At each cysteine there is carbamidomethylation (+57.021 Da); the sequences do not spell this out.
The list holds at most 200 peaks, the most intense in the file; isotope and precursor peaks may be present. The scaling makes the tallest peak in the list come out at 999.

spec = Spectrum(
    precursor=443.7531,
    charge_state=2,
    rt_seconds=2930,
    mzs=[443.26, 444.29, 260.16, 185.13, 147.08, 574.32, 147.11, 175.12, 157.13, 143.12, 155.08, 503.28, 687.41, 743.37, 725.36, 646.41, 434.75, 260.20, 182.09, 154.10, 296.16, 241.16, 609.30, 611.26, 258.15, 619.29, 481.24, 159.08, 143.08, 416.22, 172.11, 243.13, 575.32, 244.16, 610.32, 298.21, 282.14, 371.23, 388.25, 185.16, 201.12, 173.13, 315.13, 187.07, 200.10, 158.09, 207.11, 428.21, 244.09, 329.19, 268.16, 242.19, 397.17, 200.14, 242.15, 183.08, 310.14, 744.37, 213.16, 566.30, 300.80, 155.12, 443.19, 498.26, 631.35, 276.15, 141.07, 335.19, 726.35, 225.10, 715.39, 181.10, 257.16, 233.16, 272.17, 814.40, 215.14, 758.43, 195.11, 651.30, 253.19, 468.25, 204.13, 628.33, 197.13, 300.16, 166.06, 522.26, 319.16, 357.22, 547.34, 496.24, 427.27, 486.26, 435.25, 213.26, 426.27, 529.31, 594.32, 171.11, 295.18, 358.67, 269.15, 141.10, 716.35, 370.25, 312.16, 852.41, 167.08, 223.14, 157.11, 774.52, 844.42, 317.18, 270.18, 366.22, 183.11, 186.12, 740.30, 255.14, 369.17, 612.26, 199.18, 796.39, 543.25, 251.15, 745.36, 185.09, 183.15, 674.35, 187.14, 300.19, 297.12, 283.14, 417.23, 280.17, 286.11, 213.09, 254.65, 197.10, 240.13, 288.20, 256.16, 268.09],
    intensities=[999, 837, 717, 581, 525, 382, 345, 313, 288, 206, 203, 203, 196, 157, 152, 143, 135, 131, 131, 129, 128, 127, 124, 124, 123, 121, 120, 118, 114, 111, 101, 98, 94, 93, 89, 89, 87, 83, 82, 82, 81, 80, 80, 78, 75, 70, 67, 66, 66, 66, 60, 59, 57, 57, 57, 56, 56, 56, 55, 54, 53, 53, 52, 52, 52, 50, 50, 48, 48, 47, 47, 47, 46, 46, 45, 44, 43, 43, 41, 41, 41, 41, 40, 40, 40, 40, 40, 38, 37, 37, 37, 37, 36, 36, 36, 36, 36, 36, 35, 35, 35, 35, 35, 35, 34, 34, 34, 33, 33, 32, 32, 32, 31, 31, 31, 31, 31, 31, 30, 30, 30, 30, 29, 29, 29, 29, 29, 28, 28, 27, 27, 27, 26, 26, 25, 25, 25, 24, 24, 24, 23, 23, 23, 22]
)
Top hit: QALADQLK (0.98)
Calculated monoisotopic mass: 885.4920 Da | Error: -0.4 ppm | Intensity explained: 22% | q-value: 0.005 | Observed mass: 885.492 Da
Annotated peaks:
y1 147.11
a2 172.11
b2-18 182.09
b2-17 183.08
b2 200.10
y2-18 242.19
int ALA 256.16
y2 260.20
b3-18 295.18
b3-17 296.16
int LAD 300.16
int ADQ 315.13
b4-18 366.22
y3-18 370.25
y3-17 371.23
y3 388.25
int LADQ 428.21
p-18^2 434.75
p-18^2+i 435.25
b5-18 481.24
y4-17 486.26
y4 503.28
y5 574.32
y5+i 575.32
b6-18 609.30
y6 687.41
y7 758.43

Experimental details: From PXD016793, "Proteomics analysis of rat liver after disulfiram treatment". The specimen is from Rattus norvegicus. The sample: strain: Sprague-Dawley; material: liver; treatment: disulfiram; dose: 100 mg/kg body weight; medium: standard diet; time: 12 weeks. Proteolysis: trypsin. Fragmentation: HCD; instrument: Q Exactive.